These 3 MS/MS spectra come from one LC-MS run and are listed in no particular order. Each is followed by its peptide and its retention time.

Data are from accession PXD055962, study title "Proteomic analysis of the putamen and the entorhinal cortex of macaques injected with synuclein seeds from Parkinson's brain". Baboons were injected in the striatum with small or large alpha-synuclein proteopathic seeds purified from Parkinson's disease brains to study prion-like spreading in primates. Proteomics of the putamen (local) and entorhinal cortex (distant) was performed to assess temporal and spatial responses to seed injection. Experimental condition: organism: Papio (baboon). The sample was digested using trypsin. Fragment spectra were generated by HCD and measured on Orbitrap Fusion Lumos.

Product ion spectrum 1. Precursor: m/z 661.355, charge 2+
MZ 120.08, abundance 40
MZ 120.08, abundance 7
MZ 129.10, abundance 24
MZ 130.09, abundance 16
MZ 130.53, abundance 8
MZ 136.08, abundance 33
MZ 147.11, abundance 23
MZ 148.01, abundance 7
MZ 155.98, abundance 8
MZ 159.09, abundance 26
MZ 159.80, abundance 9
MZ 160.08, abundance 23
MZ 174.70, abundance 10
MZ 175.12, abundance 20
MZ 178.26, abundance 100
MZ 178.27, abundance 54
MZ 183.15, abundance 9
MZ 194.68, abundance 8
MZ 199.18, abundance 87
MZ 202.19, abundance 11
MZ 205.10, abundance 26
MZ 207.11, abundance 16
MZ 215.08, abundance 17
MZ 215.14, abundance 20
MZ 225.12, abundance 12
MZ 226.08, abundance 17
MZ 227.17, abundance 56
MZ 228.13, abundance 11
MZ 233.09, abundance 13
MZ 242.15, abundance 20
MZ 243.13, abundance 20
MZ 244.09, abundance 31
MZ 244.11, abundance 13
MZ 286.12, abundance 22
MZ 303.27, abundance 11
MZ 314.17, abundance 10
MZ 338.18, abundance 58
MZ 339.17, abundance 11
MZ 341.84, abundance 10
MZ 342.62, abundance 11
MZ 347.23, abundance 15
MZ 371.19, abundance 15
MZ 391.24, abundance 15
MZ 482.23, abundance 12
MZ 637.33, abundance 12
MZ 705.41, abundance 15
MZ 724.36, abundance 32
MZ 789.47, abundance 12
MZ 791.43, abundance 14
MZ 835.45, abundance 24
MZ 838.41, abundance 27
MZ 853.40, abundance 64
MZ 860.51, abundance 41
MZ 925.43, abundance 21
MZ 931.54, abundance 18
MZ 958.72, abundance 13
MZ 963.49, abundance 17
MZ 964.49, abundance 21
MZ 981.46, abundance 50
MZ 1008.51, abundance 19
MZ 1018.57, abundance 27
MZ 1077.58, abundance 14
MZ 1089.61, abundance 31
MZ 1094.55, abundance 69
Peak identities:
  147.11 y1
  347.23 y3
  789.47 y7
  860.51 y8
  931.54 y9
  1018.57 y10
  1089.61 y11
  233.09 b2
  129.10 y1-18
  130.09 y1-17
  215.08 b2-18
  286.12 b3-18
  205.10 a2
Putative peptide: MTASAASELILSK, probability 99%
Eluted at 51.9 min

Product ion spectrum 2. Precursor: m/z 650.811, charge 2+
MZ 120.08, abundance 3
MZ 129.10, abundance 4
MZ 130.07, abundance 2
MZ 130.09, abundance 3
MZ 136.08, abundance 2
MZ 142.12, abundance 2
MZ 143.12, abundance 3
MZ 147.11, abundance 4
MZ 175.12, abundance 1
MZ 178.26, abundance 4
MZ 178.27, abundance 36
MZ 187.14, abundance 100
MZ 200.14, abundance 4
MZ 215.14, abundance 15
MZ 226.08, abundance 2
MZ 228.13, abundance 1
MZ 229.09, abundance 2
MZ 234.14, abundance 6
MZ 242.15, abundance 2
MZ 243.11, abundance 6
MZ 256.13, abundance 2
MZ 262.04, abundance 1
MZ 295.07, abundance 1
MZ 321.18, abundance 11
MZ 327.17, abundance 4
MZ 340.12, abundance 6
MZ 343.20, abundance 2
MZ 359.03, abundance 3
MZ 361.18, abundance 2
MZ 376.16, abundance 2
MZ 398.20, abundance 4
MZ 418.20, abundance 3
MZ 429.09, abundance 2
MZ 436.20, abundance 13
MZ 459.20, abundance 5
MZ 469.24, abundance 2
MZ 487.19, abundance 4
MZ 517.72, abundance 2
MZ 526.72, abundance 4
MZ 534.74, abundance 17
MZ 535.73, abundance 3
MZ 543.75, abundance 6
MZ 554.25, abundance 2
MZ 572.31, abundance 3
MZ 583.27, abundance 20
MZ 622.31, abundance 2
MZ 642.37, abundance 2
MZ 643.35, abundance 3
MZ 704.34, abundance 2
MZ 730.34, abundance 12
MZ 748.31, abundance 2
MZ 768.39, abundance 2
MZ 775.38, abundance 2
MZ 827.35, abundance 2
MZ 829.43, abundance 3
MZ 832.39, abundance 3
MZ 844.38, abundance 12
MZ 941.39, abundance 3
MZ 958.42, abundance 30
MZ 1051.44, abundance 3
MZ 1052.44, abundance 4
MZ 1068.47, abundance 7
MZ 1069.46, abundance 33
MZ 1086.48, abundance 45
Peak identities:
  147.11 y1
  234.14 y2
  321.18 y3
  436.20 y4
  583.27 y5
  730.34 y6
  844.38 y7
  958.42 y8
  1086.48 y9
  543.75 y9^2
  215.14 b2
  343.20 b3
  129.10 y1-18
  130.09 y1-17
  418.20 y4-18
  827.35 y7-17
  941.39 y8-17
  1068.47 y9-18
  1069.46 y9-17
  534.74 y9-18^2
  554.25 b5-17
  187.14 a2
  229.09 internal NN
  242.15 internal IQ
  243.11 internal QN
  376.16 internal NNF
  120.08 Imm-F
Putative peptide: TIQNNFFDSSK, probability 99%
Eluted at 43.1 min

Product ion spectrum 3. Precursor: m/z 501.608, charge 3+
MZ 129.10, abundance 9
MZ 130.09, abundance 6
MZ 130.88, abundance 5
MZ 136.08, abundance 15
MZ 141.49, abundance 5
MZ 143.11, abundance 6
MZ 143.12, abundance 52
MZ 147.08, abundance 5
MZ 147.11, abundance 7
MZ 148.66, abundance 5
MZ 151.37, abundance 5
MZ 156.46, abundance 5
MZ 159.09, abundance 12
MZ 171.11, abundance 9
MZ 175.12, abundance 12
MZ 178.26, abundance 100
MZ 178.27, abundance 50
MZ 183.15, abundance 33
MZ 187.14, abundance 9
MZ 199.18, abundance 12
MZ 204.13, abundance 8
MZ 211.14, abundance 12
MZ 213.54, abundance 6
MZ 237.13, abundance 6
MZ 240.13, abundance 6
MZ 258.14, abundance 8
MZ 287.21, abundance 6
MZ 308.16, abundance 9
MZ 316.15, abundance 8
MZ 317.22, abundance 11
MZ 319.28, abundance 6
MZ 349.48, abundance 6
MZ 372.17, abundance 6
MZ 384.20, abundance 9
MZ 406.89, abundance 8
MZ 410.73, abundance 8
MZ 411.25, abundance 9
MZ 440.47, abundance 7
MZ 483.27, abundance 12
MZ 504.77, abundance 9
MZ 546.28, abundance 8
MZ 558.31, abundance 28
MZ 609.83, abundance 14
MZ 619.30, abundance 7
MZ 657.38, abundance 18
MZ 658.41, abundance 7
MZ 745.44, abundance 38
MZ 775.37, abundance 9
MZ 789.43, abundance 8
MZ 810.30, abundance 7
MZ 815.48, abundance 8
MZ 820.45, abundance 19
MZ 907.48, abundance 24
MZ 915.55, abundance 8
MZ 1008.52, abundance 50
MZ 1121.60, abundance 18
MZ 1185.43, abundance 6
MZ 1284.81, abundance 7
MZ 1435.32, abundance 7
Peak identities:
  175.12 y1
  411.25 y3
  558.31 y4
  657.38 y5
  820.45 y6
  410.73 y6^2
  907.48 y7
  1008.52 y8
  504.77 y8^2
  1121.60 y9
  609.83 y10^2
  406.89 y10^3
  171.11 b2
  143.12 a2
  384.20 internal VFH
  483.27 internal VFHV
  136.08 Imm-Y
Putative peptide: GLNPLTSYVFHVR, probability 99%
Probable second peptide in the scan: SGLSDIILGK, 2+, precursor 501.79. Ions: y1 147.11, y2 204.13, b3 258.14, y3 317.22, y7 745.44, y9 915.55
Eluted at 60.8 min